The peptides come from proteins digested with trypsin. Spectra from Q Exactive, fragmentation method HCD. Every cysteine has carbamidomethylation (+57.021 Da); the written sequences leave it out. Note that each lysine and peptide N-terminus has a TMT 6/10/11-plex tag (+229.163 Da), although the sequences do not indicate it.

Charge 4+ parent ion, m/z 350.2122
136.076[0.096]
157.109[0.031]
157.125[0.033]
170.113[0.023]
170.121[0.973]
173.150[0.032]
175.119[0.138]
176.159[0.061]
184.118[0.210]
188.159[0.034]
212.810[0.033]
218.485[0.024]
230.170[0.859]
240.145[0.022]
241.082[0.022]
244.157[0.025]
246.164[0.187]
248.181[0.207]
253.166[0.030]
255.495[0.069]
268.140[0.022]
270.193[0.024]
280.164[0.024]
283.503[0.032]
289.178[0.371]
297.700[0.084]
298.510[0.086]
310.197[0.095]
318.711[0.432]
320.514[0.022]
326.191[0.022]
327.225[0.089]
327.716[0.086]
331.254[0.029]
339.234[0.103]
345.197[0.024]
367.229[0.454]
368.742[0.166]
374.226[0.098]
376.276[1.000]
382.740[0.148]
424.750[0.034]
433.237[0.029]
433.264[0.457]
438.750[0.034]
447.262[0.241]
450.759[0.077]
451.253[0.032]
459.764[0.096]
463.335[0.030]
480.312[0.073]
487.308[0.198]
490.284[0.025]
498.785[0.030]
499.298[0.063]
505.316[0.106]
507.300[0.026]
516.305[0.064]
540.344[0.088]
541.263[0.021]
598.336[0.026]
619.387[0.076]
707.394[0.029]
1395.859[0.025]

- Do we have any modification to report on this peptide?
  No modifications to list.

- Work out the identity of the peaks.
  376.276: y1 +K, 505.316: y2 +E, 253.166: y2 2+, 459.764: y5 2+ +RQE, 516.305: y6 2+ +L, 367.229: b1 +H, 184.118: b1 2+, 480.312: b2 +L, 318.711: b3 2+ +R, 212.810: b3 3+, 382.740: b4 2+ +Q, 255.495: b4 3+, 447.262: b5 2+ +E, 298.510: b5 3+, 487.308: y2-H2O, 244.157: y2-H2O 2+, 450.759: y5-H2O 2+, 451.253: y5-NH3 2+, 507.300: y6-H2O 2+, 619.387: b3-NH3, 310.197: b3-NH3 2+, 374.226: b4-NH3 2+, 438.750: b5-NH3 2+, 339.234: a1, 270.193: int. LR, 230.170: intact tag

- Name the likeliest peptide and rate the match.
  #1 HLRQEEK - 99%